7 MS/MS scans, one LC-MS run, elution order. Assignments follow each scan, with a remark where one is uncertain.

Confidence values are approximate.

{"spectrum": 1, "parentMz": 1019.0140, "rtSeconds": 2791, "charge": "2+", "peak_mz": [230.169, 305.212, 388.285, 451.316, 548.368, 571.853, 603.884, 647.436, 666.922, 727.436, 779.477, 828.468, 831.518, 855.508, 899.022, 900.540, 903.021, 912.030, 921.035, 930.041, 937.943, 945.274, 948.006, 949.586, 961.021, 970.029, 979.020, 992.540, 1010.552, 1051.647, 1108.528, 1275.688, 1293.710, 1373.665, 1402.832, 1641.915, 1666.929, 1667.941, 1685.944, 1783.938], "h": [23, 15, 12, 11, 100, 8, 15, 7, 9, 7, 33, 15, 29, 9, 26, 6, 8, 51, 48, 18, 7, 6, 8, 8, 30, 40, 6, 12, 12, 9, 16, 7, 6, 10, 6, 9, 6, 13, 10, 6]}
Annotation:
y1	451.316
y2	548.368
y3	647.436
y5	831.518
y9²⁺	828.468
y6-H3PO4	900.540
y7-H3PO4²⁺	666.922
y9-H3PO4²⁺	779.477
b7-H3PO4	1108.528
parent-H3PO4²⁺	970.029
tag ion	305.212
Peptide matches:
- [+42.0106]-ATS[+79.9663]PQK[+304.2071]S[+79.9663]PSVPK[+304.2071], 0.95
- [+42.0106]-AT[+79.9663]SPQK[+304.2071]S[+79.9663]PSVPK[+304.2071], 0.05
Share of listed intensity explained: 42%
Measured neutral mass: 2036.013 Da
Stretches of unproven order: A1-S3, P4-S7, P8-S9

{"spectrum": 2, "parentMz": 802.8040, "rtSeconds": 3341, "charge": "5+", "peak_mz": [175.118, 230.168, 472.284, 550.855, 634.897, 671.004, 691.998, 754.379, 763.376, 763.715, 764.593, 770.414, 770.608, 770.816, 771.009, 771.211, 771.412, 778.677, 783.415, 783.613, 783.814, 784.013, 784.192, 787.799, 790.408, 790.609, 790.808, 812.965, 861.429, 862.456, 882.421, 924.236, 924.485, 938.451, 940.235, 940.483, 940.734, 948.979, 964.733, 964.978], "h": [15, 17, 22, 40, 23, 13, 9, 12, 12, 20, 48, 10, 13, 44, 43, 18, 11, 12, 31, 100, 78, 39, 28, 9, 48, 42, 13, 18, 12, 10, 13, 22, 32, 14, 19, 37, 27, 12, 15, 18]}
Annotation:
y1	175.118
y4	472.284
y7²⁺	550.855
b12³⁺	691.998
b14³⁺	763.376
y9-H3PO4²⁺	634.897
y13-H3PO4²⁺	812.965
b14³⁺ 13C	763.715
Peptide matches:
- [+304.2071]-M[+15.9949]K[+304.2071]DNEEREQSSDLTPSGDVS[+79.9663]PVK[+304.2071]PLSR, 0.55
Measured neutral mass: 4008.984 Da

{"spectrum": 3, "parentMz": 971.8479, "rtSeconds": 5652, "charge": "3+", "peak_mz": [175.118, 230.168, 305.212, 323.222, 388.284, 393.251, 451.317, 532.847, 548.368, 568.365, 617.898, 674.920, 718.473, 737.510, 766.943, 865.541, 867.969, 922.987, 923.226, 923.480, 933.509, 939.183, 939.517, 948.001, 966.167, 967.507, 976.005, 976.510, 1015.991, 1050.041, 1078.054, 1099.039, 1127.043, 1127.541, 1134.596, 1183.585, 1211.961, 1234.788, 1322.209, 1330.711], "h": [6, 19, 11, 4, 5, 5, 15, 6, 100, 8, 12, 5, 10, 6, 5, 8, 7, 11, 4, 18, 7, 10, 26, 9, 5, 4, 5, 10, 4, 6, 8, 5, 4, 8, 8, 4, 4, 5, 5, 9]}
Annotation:
y1	451.317
y2	548.368
y4	718.473
y5	865.541
b1	737.510
b4²⁺	532.847
b5²⁺	568.365
b6	1234.788
b6²⁺	617.898
b7²⁺	674.920
b15²⁺	1127.043
b16²⁺	1183.585
b9-H3PO4²⁺	766.943
b11-H3PO4²⁺	867.969
b13-H3PO4²⁺	976.005
b13-H2O²⁺	1015.991
b15-H3PO4²⁺	1078.054
b16-H3PO4²⁺	1134.596
parent-H3PO4³⁺	939.183
parent-NH3³⁺	966.167
tag ion	305.212
parent-H3PO4³⁺ 13C	939.517
b13-H3PO4²⁺ 13C	976.510
b15²⁺ 13C	1127.541
Peptide matches:
- [+304.2071]-K[+304.2071]VVEAVNS[+79.9663]DSDSEFGIPK[+304.2071], 0.85
- [+304.2071]-K[+304.2071]VVEAVNSDS[+79.9663]DSEFGIPK[+304.2071], 0.10
Share of listed intensity explained: 71%
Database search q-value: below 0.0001
Measured neutral mass: 2912.522 Da
Stretches of unproven order: V2-E4, S8-E13

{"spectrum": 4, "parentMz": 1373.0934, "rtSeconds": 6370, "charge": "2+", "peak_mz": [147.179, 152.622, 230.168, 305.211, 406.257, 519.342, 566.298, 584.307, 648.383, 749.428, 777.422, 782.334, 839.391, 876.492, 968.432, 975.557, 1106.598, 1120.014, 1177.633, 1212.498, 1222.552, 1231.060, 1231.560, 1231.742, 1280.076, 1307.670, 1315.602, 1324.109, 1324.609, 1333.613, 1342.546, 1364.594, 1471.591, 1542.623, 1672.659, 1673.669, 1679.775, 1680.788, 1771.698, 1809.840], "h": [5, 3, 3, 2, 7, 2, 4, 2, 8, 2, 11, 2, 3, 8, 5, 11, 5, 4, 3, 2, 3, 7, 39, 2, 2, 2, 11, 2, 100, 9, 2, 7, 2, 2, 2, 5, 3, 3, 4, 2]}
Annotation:
b1	406.257
b2	519.342
b3	648.383
b4	777.422
b5	876.492
b6	975.557
b7	1106.598
b8	1177.633
b12	1679.775
y6-H3PO4	566.298
y9-H3PO4	839.391
y10-H3PO4	968.432
y12-H3PO4	1212.498
y16-H3PO4	1672.659
b20-H3PO4²⁺	1231.060
a4	749.428
parent-H3PO4²⁺	1324.109
parent-NH3²⁺	1364.594
tag ion	305.211
b12 13C	1680.788
Peptide matches:
- [+304.2071]-TLEEVVMAEEEDEGTDRPGS[+79.9663]PA, 0.75
- [+304.2071]-TLEEVVMAEEEDEGT[+79.9663]DRPGSPA, 0.25
Measured neutral mass: 2744.172 Da

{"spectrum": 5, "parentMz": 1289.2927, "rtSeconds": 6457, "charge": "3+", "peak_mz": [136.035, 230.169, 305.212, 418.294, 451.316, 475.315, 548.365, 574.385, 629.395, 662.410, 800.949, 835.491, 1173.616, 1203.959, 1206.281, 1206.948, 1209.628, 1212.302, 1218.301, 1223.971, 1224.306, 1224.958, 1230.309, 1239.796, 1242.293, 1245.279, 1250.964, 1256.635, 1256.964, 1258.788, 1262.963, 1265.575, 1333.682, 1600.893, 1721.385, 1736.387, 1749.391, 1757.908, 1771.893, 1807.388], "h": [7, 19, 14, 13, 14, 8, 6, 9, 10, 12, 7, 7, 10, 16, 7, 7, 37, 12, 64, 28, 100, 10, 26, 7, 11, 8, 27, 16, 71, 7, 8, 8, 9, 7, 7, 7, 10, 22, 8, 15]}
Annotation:
y1	451.316
y3	662.410
y8²⁺	629.395
y12	1600.893
y12²⁺	800.949
b1	418.294
b2	475.315
b3	574.385
b5	835.491
parent-H3PO4³⁺	1256.635
tag ion	305.212
Peptide matches:
- [+304.2071]-IGVFNTS[+79.9663]GGSHSGQNS[+79.9663]GTLNGGDVINLRPNK[+304.2071], 0.15
- [+304.2071]-IGVFNTS[+79.9663]GGSHS[+79.9663]GQNSGTLNGGDVINLRPNK[+304.2071], 0.10
- [+304.2071]-IGVFNTS[+79.9663]GGS[+79.9663]HSGQNSGTLNGGDVINLRPNK[+304.2071], 0.10
- [+304.2071]-IGVFNT[+79.9663]SGGSHSGQNS[+79.9663]GTLNGGDVINLRPNK[+304.2071], 0.10
Measured neutral mass: 3864.856 Da

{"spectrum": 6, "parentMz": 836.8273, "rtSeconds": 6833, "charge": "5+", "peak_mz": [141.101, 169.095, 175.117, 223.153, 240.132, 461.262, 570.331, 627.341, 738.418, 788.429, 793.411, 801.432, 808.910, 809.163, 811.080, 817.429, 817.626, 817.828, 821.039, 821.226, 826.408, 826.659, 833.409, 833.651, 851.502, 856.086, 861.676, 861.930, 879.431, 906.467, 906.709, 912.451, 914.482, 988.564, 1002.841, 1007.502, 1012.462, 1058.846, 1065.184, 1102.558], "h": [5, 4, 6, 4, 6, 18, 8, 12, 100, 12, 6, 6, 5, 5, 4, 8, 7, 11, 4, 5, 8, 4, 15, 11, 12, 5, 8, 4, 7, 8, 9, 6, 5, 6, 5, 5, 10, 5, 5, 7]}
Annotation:
y1	175.117
y6	570.331
y8	738.418
y9	851.502
y10	988.564
b6	1012.462
b2-H3PO4	461.262
b6-H3PO4	914.482
PA-CO internal	141.101
PA internal	169.095
APA internal	240.132
Peptide matches:
- [+304.2071]-SS[+79.9663]PQLDPLRK[+304.2071]S[+79.9663]PTMEQAVQTASAHLPAPAAVGR, 0.25
- [+304.2071]-SS[+79.9663]PQLDPLRK[+304.2071]SPTMEQAVQTAS[+79.9663]AHLPAPAAVGR, 0.10
- [+304.2071]-S[+79.9663]SPQLDPLRK[+304.2071]S[+79.9663]PTMEQAVQTASAHLPAPAAVGR, 0.05
Measured neutral mass: 4179.100 Da

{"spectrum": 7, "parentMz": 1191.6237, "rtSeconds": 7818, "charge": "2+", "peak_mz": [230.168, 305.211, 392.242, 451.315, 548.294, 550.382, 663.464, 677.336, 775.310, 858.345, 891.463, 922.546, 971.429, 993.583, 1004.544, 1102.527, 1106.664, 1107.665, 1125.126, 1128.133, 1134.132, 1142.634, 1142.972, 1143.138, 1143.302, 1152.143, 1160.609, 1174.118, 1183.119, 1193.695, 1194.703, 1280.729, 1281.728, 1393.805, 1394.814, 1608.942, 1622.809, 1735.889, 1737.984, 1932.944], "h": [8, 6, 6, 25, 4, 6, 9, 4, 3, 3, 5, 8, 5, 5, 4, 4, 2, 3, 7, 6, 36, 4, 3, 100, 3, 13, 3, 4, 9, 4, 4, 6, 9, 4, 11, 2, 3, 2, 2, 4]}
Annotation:
y1	451.315
y2	550.382
y3	663.464
y6	922.546
y7	993.583
y8	1106.664
y9	1193.695
y10	1280.729
y11	1393.805
b1	392.242
b4	775.310
b7	1102.527
b3-H3PO4	548.294
b4-H3PO4	677.336
b5-H2O	858.345
b6-H3PO4	891.463
b6-H2O	971.429
b7-H3PO4	1004.544
parent-H3PO4²⁺	1142.634
parent-NH3²⁺	1183.119
tag ion	305.211
y8 13C	1107.665
y9 13C	1194.703
y10 13C	1281.728
Peptide matches:
- [+304.2071]-SSS[+79.9663]ETILSSLAGSDIVK[+304.2071], 0.55
- [+304.2071]-SS[+79.9663]SETILSSLAGSDIVK[+304.2071], 0.40
Measured neutral mass: 2381.233 Da

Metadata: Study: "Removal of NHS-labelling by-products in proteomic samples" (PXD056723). The study covers Homo sapiens and Bos taurus. Tryptic digests labelled with TMTpro, quenched/treated with Tris, hydroxylamine or methylamine (or methanol, ammonium hydroxide for protein mix, 3 h); channels pooled and phosphopeptides enriched with magnetic Zr IMAC beads; LC-MS/MS on Orbitrap Ascend. Recorded for this sample: strain: Expi293; material: cell line tryptic peptides; treatment: pooled quench conditions; extract: phosphopeptide enriched (Zr IMAC); pooled channels: Tris, hydroxylamine, methylamine quench. The protease here was trypsin. The instrument in this experiment was Orbitrap Ascend; ions were fragmented by HCD.